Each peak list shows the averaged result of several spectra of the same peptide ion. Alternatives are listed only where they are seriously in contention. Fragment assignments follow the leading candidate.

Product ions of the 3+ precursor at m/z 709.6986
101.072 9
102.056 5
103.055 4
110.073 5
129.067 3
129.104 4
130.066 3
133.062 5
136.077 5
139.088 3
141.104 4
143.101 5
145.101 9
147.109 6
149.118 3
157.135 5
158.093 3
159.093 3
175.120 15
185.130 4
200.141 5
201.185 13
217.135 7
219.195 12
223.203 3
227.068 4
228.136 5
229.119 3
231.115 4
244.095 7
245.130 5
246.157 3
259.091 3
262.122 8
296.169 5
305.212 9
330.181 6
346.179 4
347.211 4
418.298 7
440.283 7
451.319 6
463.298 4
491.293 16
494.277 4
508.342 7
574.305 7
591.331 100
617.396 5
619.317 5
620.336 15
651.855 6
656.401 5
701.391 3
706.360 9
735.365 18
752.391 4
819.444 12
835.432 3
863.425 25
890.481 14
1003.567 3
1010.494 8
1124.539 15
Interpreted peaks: 175.120 y1 +R, 246.157 y2 +A, 347.211 y3 +T, 494.277 y4 +F, 591.331 y5 +P, 296.169 y5(2+), 706.360 y6 +D, 819.444 y7 +L, 890.481 y8 +A, 1003.567 y9 +L, 491.293 b1 +(itraq8)-W, 620.336 b2 +E, 735.365 b3 +D, 863.425 b4 +Q, 1010.494 b5 +F, 1124.539 b6 +N, 158.093 y1-17, 330.181 y3-17, 574.305 y5-17, 463.298 a1, 835.432 a4, 157.135 internal LA-28, 185.130 internal LA, 200.141 internal NL-28, 217.135 internal PF-28, 228.136 internal NL, 229.119 internal LD, 244.095 internal DQ, 245.130 internal PF, 262.122 internal FN, 346.179 internal PFT, 101.072 Imm-Q, 102.056 Imm-E, 159.093 Imm-W, 305.212 tag ion
Matches:
  (itraq8)-WEDQFNLALDPFTAR (0.99)
Modified residues: an iTRAQ 8-plex tag on the N-terminus; Elemental formula: C91[13C]7H143N24[15N]O28; Calculated mass: 2126.0740 Da; Cleavages seen: 14 of 14; Source protein: Phosphomethylpyrimidine synthase (thiC, P30136); Residues: 549-563; Protein's organism: Escherichia coli; Stretches of unproven order: none

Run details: Organism: Escherichia coli. Ion dissociation was performed by HCD.